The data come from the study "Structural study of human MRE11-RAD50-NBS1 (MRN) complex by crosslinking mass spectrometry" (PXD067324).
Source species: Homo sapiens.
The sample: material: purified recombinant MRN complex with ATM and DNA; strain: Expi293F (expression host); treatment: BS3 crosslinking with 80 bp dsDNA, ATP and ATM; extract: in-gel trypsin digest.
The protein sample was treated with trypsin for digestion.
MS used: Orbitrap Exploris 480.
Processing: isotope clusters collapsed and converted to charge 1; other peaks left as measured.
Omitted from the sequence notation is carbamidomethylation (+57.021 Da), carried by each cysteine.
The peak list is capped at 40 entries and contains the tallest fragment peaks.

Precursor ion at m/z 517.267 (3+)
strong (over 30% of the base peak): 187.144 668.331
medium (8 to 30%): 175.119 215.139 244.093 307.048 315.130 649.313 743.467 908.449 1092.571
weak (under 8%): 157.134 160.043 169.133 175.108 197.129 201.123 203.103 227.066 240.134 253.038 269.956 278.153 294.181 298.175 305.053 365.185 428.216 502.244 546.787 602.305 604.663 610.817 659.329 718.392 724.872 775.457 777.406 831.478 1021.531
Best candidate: TLDQAIMKFHSMK
Chance of being right: 0.99
Formula: C68H112N18O19S2 | Explained intensity: 70% | Bond coverage: 11 of 12 | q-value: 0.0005 | From protein: DNA repair protein RAD50 (RAD50, Q92878) | Residues: 1127-1139 | Residues the ladder does not order: M12-K13
What each peak is:
- a2+, 187.144
- y11++, 668.331
- int DQ, 244.093
- int DQA, 315.130
- y7+, 908.449
- b2+, 215.139
- y9+, 1092.571
- y5+, 649.313
- y8+, 1021.531
- y4+, 502.244
- y3+, 365.185
- y6+, 777.406
- y10-NH3++, 602.305
- int LDQA, 428.216
- y9++, 546.787
- b2-H2O+, 197.129
- y12++, 724.872
- y2+, 278.153
- y10++, 610.817
- y11-H2O++, 659.329